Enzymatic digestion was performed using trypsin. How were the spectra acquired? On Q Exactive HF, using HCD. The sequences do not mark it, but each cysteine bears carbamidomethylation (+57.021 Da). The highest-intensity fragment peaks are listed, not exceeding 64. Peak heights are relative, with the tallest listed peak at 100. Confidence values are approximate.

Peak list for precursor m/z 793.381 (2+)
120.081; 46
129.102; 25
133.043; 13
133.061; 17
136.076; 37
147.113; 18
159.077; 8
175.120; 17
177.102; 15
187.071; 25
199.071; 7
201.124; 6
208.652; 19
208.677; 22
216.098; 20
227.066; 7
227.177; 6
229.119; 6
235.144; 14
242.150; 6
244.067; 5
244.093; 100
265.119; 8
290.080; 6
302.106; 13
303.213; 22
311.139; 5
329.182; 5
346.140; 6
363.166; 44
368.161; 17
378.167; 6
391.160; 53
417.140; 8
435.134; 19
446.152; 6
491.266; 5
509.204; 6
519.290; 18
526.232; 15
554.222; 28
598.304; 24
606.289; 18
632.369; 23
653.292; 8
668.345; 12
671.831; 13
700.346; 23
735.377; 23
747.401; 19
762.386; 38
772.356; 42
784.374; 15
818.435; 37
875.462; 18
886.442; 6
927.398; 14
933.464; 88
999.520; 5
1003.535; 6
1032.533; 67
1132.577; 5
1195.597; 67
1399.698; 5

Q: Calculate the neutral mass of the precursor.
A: In daltons, 1584.747, from (m/z − 1.00728) × 2.

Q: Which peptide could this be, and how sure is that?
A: DAGFYVDADLTDRK [almost certain]

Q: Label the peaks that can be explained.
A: 120.081 imm F, 129.102 y1-18, 136.076 imm Y, 147.113 y1, 159.077 a2, 187.071 b2, 201.124 DL-28 internal, 216.098 a3, 229.119 DL internal, 244.093 b3, 303.213 y2, 311.139 FY internal, 363.166 a4, 368.161 GFY internal, 378.167 YVD internal, 391.160 b4, 519.290 y4, 526.232 a5, 554.222 b5, 598.304 y10^2+, 632.369 y5, 653.292 b6, 671.831 y11^2+, 700.346 y12^2+, 747.401 y6, 784.374 prec-18^2+, 818.435 y7, 933.464 y8, 1032.533 y9, 1195.597 y10, 1399.698 y12

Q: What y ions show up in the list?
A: y1, y2, y4, y5, y6, y7, y8, y9, y10, y11 and y12.